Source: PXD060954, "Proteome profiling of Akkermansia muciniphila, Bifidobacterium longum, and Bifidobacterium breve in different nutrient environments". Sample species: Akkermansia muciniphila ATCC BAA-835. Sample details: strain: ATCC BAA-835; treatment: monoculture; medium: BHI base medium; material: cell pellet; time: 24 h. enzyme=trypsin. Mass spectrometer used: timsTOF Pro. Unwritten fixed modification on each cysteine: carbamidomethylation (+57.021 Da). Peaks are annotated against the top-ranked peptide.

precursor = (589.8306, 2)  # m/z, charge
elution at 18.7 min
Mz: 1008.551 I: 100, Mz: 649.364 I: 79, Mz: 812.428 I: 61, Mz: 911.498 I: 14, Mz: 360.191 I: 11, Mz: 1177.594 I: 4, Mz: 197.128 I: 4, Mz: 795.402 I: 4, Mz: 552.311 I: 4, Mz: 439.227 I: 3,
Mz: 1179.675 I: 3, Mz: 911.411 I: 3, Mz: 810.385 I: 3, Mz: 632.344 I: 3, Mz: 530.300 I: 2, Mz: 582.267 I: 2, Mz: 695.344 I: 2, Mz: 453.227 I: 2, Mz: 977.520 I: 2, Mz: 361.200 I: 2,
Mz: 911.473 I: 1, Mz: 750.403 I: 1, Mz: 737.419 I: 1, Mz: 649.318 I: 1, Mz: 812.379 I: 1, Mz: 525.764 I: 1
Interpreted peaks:
ion	m/z
y3+ +YTR	439.227
y4+ +L	552.311
y5+ +P	649.364
y6+ +Y	812.428
y7+ +V	911.498
y8+ +P	1008.551
b5+	530.300
y5-NH3+	632.344
y6-NH3+	795.402
internal-PV	197.128
internal-PVY	360.191
Putative IDs: {"GIPVYPLYTR": "99%"}
Modifications: none; Molecular formula: C57H87N13O14; Precursor mass error: -2.5 ppm; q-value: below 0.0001; From protein: Orotate phosphoribosyltransferase (pyrE, B2UPP1); Precursor neutral mass: 1177.647 Da